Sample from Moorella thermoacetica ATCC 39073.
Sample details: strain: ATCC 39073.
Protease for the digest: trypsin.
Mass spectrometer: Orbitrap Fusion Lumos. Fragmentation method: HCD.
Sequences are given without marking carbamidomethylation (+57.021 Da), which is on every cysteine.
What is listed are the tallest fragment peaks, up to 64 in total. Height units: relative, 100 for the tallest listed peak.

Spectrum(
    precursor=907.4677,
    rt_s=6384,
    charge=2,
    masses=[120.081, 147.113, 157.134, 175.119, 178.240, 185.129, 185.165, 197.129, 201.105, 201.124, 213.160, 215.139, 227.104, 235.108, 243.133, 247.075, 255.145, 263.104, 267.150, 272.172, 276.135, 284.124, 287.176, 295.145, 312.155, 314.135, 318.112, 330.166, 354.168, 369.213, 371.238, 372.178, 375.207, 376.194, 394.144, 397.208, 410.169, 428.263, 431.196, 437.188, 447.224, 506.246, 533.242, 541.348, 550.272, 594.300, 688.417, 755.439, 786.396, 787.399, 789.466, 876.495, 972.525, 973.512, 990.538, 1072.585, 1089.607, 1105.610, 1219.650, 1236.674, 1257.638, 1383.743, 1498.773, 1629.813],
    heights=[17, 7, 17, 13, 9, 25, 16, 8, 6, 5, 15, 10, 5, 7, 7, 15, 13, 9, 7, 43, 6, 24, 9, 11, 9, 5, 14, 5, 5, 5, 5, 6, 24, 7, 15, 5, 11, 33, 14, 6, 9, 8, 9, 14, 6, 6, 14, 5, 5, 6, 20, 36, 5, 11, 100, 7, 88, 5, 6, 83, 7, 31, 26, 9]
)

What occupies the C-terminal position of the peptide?
It is arginine (R).

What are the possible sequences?
LAMDFFVNSTFIGVPR
Probability: 0.99

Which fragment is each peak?
120.08  F immonium
157.13  a2
175.12  y1
185.13  b2
197.13  internal VP
235.11  internal DF-CO
247.08  internal MD
255.15  y2-NH3
263.10  internal DF
267.15  internal FF-CO
272.17  y2
295.15  internal FF
318.11  internal AMD
371.24  y3
394.14  internal MDF
410.17  internal DFF
428.26  y4
431.20  b4
541.35  y5
688.42  y6
789.47  y7
876.50  y8
972.53  y9-H2O
973.51  y9-NH3
990.54  y9
1072.59  y10-NH3
1089.61  y10
1219.65  y11-NH3
1236.67  y11
1383.74  y12
1498.77  y13
1629.81  y14

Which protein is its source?
Radical SAM (Moth_1786, Q2RHK2), residues 81 to 96 (not unique: other genes encoding it, 1).

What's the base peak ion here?
That peak, m/z 990.538, is y9: the last 9 residues (NSTFIGVPR), charge 1+.

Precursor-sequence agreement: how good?
The computed m/z is 907.4689; the error is therefore -1.3 ppm.

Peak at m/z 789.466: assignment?
The identity of the m/z 789.466 peak is y7: the last 7 residues (TFIGVPR), charge 1+.